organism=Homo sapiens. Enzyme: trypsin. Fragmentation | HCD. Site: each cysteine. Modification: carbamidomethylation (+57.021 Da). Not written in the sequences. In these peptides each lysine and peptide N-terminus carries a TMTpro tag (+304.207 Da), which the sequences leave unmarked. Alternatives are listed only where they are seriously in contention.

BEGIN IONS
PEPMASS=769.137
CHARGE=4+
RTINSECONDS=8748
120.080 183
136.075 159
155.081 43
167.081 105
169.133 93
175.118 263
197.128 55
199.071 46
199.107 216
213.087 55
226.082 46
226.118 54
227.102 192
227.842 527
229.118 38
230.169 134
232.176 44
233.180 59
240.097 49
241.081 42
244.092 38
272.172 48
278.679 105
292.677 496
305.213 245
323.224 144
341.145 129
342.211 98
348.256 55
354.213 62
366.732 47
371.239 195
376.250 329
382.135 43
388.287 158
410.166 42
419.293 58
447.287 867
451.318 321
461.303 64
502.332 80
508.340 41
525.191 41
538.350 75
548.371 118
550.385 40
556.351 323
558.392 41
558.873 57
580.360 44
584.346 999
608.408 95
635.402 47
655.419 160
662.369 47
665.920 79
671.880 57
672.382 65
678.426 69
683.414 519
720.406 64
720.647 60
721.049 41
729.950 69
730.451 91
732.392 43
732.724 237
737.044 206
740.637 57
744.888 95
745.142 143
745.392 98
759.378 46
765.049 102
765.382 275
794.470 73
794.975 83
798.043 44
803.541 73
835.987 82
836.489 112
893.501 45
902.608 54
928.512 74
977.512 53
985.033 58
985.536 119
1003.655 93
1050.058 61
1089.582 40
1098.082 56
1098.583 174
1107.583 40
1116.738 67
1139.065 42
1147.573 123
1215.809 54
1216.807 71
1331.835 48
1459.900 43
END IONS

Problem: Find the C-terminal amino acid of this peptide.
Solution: It is arginine (R).

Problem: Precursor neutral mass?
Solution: First m/z − 1.00728, then × 4: 3072.519 Da.

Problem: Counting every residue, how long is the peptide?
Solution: 21 residues in total.

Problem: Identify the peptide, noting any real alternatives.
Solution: {"AAHVPENS[Phospho]DT[Phospho]EQDVLTVKPVR": "99%"}

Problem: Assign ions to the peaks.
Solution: [(175.118, "y1"), (371.239, "y3"), (803.541, "y4"), (902.608, "y5"), (1003.655, "y6"), (502.332, "y6^2"), (1116.738, "y7"), (558.873, "y7^2"), (1215.809, "y8"), (608.408, "y8^2"), (665.920, "y9^2"), (729.950, "y10^2"), (794.470, "y11^2"), (376.250, "b1"), (447.287, "b2"), (584.346, "b3"), (292.677, "b3^2"), (683.414, "b4"), (342.211, "b4^2"), (354.213, "y3-17"), (835.987, "y12-98^2"), (893.501, "y13-98^2"), (348.256, "a1"), (419.293, "a2"), (556.351, "a3"), (655.419, "a4"), (169.133, "internal VP-28"), (197.128, "internal VP"), (199.107, "internal PE-28"), (226.082, "internal EN-18"), (227.102, "internal PE"), (244.092, "internal EN"), (341.145, "internal PEN"), (305.213, "whole tag"), (730.451, "y10^2 iso1"), (794.975, "y11^2 iso1"), (836.489, "y12-98^2 iso1"), (1216.807, "y8 iso1")]

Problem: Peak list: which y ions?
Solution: y1, y3, y4, y5, y6, y7, y8, y9, y10 and y11.

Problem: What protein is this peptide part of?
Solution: Zinc finger protein 106 (ZNF106, Q9H2Y7), residues 1363 to 1383.